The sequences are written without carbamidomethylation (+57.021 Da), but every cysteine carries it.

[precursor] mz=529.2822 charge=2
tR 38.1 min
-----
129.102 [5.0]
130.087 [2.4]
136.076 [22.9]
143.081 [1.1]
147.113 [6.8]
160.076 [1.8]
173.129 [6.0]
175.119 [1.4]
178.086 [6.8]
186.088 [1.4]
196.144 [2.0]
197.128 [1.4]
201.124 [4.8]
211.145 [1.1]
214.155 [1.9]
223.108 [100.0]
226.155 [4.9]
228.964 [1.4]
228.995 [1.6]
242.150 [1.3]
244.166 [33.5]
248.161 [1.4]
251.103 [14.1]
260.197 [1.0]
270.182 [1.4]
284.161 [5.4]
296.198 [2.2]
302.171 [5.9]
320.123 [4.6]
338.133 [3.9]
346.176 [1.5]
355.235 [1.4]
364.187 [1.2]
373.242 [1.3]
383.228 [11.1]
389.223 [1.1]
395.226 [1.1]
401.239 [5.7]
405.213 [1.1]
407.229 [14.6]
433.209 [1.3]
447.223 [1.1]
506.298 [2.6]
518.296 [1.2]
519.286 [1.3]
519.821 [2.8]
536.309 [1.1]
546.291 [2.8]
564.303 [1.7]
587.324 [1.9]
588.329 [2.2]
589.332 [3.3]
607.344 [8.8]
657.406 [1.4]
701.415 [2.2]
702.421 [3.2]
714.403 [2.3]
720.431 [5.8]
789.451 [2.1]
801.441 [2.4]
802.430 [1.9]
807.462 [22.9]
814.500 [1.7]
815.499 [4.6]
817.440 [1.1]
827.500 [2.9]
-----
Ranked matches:
* SYSLTVYPK - 99%
Molecular formula: C50H76N10O15
Share of listed intensity explained: 78%
Backbone bonds with an ion: 7 of 8
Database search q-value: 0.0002
Fragment matches: 147.113 (y_1), 244.166 (y_2), 407.229 (y_3), 506.298 (y_4), 607.344 (y_5), 720.431 (y_6), 807.462 (y_7), 251.103 (b_2), 338.133 (b_3), 129.102 (y_1-H2O), 130.087 (y_1-NH3), 226.155 (y_2-H2O), 589.332 (y_5-H2O), 702.421 (y_6-H2O), 789.451 (y_7-H2O), 395.226 (y_7-H2O++), 320.123 (b_3-H2O), 433.209 (b_4-H2O), 223.108 (a_2), 173.129 (internal-SL-CO), 201.124 (internal-SL), 284.161 (internal-SLT-H2O), 302.171 (internal-SLT), 346.176 (internal-YSL-H2O), 364.187 (internal-YSL), 401.239 (internal-SLTV), 136.076 (immonium Y)

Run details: Sample details: organism: Metallosphaera javensis; material: whole cells; treatment: none (host monoculture). Digestion was done with trypsin. The mass spectrometer used was Orbitrap Exploris 480, with HCD as the fragmentation method.